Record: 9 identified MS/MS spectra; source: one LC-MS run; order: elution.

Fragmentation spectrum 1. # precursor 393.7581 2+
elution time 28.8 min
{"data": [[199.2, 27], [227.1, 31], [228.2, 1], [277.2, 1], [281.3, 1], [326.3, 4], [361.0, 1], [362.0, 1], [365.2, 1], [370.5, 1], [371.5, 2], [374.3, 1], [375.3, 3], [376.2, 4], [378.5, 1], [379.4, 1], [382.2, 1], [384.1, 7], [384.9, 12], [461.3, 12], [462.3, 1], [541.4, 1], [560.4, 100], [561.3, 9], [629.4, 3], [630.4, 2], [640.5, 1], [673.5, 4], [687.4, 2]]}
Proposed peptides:
* LLVSQVK (firm)
Interpreted peaks:
  199.2 a2
  227.1 b2
  326.3 b3
  384.9 p-H2O^2
  461.3 y4
  462.3 y4 isotope
  560.4 y5
  561.3 y5 isotope
  673.5 y6

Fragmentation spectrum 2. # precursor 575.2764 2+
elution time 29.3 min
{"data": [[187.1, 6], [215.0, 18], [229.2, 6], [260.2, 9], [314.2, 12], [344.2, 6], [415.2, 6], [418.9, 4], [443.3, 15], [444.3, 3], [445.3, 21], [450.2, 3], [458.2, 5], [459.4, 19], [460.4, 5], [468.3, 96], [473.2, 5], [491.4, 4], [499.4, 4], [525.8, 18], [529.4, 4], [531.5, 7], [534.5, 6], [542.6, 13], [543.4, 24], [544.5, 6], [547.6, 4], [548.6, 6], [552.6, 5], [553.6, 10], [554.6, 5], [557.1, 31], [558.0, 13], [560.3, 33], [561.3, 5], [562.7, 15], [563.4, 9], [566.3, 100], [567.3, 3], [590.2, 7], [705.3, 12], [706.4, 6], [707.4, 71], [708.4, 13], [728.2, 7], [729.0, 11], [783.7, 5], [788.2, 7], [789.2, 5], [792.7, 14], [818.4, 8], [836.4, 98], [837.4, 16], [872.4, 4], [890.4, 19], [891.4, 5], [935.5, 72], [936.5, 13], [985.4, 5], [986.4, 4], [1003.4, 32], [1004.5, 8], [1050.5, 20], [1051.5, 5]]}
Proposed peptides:
* VDVEM[+15.9949]DGQIK (firm)
Interpreted peaks:
  187.1 a2
  215.0 b2
  260.2 y2
  314.2 b3
  415.2 a4
  418.9 y7^2
  443.3 b4
  444.3 b4 isotope
  445.3 y4
  459.4 y8-H2O^2
  468.3 y8^2
  525.8 y9^2
  560.3 y5
  561.3 y5 isotope
  566.3 p-H2O^2
  590.2 b5
  705.3 b6
  706.4 b6 isotope
  707.4 y6
  708.4 y6 isotope
  818.4 y7-H2O
  836.4 y7
  837.4 y7 isotope
  872.4 b8-H2O
  890.4 b8
  891.4 b8 isotope
  935.5 y8
  936.5 y8 isotope
  985.4 b9-H2O
  1003.4 b9
  1004.5 b9 isotope
  1050.5 y9
  1051.5 y9 isotope

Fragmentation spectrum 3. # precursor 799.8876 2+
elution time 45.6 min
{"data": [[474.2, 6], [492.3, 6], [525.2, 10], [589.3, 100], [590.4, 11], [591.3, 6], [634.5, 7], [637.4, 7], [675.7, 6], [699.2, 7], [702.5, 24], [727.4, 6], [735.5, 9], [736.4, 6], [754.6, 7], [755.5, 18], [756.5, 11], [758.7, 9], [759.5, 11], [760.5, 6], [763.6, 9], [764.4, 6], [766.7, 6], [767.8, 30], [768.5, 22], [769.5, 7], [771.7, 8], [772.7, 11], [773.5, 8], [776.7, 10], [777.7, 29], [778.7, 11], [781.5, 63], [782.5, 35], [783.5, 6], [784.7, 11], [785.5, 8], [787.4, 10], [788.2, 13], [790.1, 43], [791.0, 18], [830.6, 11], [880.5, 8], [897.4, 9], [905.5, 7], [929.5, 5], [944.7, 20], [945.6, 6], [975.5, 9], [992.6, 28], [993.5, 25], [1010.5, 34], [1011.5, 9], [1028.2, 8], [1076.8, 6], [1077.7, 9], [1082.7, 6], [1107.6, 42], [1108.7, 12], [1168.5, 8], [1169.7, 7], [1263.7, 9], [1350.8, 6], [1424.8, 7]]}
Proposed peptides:
* M[+15.9949]TSGVYNQLPM[+15.9949]GLR (firm)
Interpreted peaks:
  474.2 b5-H2O
  589.3 y5
  590.4 y5 isotope
  637.4 b6-H2O
  702.5 y6
  830.6 y7
  880.5 b8-NH3
  897.4 b8
  944.7 y8
  945.6 y8 isotope
  992.6 b9-H2O
  1010.5 b9
  1011.5 b9 isotope
  1107.6 y9
  1108.7 y9 isotope
  1263.7 y11
  1350.8 y12
  1424.8 b13

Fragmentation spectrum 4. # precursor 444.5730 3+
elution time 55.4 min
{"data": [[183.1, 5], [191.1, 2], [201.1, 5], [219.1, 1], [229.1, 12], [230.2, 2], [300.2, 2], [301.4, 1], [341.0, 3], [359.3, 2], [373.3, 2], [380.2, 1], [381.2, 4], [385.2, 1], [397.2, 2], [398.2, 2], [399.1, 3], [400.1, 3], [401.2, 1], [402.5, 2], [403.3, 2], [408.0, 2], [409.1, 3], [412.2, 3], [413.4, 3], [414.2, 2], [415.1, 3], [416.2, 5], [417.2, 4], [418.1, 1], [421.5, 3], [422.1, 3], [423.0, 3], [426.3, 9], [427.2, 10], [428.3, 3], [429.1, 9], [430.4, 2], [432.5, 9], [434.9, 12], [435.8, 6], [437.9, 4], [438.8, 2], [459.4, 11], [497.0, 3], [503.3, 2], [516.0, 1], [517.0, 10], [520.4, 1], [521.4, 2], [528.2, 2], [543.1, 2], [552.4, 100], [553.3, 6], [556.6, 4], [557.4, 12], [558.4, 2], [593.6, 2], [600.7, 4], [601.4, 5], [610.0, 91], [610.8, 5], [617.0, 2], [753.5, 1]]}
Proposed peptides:
* IDADLSDVLKDK (firm)
Interpreted peaks:
  201.1 a2
  229.1 b2
  397.2 b4-H2O
  415.1 b4
  459.4 y8^2
  517.0 y9^2
  552.4 y10^2
  610.0 y11^2

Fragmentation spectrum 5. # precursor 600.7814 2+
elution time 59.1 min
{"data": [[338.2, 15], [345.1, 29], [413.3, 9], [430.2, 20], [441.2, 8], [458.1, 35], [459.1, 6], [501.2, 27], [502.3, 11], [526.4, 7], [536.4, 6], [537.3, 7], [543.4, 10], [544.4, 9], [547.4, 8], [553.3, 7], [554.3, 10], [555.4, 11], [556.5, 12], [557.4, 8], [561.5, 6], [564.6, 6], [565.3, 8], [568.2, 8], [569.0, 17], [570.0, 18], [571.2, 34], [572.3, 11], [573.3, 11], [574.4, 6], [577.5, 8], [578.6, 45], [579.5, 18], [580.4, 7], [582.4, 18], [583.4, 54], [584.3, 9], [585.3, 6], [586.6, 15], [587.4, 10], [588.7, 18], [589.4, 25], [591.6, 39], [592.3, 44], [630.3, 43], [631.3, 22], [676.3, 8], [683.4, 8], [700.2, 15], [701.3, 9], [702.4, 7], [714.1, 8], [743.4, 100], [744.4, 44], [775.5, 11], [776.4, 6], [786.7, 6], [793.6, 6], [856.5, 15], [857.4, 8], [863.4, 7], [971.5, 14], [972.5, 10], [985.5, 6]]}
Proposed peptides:
* DNDILEYYR (firm)
Interpreted peaks:
  338.2 y2
  345.1 b3
  430.2 a4
  441.2 b4-NH3
  458.1 b4
  459.1 b4 isotope
  501.2 y3
  502.3 y3 isotope
  543.4 y8^2
  553.3 b5-H2O
  554.3 b5-NH3
  571.2 b5
  572.3 b5 isotope
  591.6 p-H2O^2
  630.3 y4
  631.3 y4 isotope
  683.4 b6-NH3
  700.2 b6
  743.4 y5
  744.4 y5 isotope
  856.5 y6
  857.4 y6 isotope
  863.4 b7
  971.5 y7
  972.5 y7 isotope

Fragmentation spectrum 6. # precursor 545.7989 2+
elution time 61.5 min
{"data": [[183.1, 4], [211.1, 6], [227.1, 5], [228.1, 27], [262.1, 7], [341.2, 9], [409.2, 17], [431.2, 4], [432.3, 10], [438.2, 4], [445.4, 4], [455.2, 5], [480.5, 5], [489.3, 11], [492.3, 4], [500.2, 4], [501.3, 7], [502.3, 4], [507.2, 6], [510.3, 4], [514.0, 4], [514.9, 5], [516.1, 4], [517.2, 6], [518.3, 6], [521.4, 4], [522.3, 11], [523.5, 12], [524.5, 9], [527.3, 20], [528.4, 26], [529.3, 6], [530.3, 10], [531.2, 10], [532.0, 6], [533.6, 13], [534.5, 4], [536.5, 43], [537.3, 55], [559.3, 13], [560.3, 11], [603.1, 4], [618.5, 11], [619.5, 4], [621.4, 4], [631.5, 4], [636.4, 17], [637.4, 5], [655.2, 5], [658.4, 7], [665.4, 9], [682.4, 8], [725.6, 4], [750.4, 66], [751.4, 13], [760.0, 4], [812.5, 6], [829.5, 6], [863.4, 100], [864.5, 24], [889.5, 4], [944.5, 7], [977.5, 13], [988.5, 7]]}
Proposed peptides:
* LNINNLFDK (firm)
Interpreted peaks:
  211.1 b2-NH3
  228.1 b2
  262.1 y2
  341.2 b3
  409.2 y3
  432.3 y7^2
  438.2 b4-NH3
  455.2 b4
  489.3 y8^2
  522.3 y4
  536.5 p-H2O^2
  636.4 y5
  637.4 y5 isotope
  665.4 b6-NH3
  682.4 b6
  750.4 y6
  751.4 y6 isotope
  812.5 b7-NH3
  829.5 b7
  863.4 y7
  864.5 y7 isotope
  944.5 b8
  977.5 y8

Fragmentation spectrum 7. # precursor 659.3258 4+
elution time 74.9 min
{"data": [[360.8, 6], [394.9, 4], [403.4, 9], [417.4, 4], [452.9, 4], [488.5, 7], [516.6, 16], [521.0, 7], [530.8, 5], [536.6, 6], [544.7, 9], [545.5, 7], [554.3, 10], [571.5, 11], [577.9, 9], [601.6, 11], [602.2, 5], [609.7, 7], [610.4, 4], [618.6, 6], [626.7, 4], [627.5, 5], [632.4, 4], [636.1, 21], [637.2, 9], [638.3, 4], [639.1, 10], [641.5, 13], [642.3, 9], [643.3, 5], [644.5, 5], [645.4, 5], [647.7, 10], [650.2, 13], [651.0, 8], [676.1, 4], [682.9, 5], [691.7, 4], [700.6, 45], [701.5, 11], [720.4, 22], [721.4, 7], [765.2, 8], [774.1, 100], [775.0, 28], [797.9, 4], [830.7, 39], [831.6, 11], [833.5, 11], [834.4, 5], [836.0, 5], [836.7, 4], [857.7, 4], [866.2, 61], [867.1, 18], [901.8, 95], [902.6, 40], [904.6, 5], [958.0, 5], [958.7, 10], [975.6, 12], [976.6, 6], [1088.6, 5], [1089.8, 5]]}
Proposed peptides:
* KEGYNQIAAIFEETANNEKEHAK (good)
Interpreted peaks:
  516.6 y13^3
  544.7 b10^2
  554.3 y14^3
  571.5 y10^2
  577.9 y15^3
  601.6 y16^3
  618.6 b11^2
  636.1 y11^2
  639.1 y17^3
  682.9 b12^2
  700.6 y12^2
  720.4 b6
  721.4 b6 isotope
  774.1 y13^2
  830.7 y14^2
  833.5 b7 or b15^2
  866.2 y15^2
  901.8 y16^2
  904.6 b8
  958.0 y17^2
  975.6 b9
  976.6 b9 isotope
  1088.6 b10

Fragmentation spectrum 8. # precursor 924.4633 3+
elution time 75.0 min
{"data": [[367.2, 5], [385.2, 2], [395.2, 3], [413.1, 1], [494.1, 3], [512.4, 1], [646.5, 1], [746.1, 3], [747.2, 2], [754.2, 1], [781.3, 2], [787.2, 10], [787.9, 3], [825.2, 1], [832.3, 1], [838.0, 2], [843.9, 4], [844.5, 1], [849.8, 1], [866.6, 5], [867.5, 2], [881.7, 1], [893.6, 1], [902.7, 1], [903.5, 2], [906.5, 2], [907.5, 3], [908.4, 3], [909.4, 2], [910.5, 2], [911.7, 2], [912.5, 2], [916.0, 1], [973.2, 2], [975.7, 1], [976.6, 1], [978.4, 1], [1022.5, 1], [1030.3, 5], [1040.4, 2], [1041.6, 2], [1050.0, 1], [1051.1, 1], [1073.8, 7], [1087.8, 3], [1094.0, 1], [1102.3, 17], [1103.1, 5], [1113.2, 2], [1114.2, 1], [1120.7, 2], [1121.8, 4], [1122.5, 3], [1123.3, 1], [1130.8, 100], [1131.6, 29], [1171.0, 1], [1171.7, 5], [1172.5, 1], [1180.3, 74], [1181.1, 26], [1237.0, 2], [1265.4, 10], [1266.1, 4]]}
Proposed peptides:
* EIGIVGGSNNVSSQIENQLADIDKDR (good)
Interpreted peaks:
  395.2 b4-H2O
  494.1 b5-H2O
  787.2 y22^3
  843.9 y24^3
  866.6 y15^2
  973.2 y17^2
  1030.3 y18^2
  1040.4 b11
  1102.3 y20^2
  1130.8 y21^2
  1180.3 y22^2
  1265.4 y24^2

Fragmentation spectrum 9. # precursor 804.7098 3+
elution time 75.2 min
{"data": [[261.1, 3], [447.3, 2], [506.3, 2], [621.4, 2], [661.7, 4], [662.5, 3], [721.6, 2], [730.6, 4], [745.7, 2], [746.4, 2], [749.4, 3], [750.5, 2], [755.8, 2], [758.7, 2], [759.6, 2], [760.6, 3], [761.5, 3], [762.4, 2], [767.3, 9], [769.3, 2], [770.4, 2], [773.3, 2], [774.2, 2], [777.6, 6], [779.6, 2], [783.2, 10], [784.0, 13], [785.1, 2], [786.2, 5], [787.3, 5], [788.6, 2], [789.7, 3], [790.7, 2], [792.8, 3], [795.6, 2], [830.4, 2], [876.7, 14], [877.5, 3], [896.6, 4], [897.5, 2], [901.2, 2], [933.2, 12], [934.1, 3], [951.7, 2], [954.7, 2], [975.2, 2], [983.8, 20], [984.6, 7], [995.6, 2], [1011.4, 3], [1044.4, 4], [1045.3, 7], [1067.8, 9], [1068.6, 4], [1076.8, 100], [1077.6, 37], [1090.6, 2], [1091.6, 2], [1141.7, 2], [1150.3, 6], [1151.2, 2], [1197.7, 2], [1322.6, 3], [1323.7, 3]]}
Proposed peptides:
* IM[+15.9949]WTLYEHPDVDFQDLAM[+15.9949]R (good)
Interpreted peaks:
  261.1 b2
  621.4 y5
  730.6 y12^2
  749.4 y6
  750.5 y6 isotope
  767.3 y18^3
  876.7 y14^2
  933.2 y15^2
  983.8 y16^2
  1011.4 y8
  1067.8 y17-H2O^2
  1076.8 y17^2
  1150.3 y18^2
  1322.6 y11
  1323.7 y11 isotope

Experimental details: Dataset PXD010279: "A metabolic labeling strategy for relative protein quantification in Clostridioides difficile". The sample derives from Clostridioides difficile 630. The study establishes 15N metabolic labeling for relative protein quantification in Clostridioides difficile 630Δerm. Cytosolic proteomes of cells grown in complex medium (BHI) and two minimal media (CDMM, CDCM), harvested in late exponential and early stationary phase in biological triplicates, were spiked with a 15N-labelled heavy standard and compared with label-free quantification (NSAF, LFQ). Recorded for this sample: strain: 630Δerm; material: cells; extract: cytosolic protein fraction; medium: brain heart infusion (BHI) complex medium; time: early stationary phase; internal standard: 15N-labelled cells grown on 15N-CDCM. Enzyme: trypsin. Fragmentation was carried out by CID, with LTQ Orbitrap Velos as the instrument. MS2 resolution: low (0.5 m/z tolerance).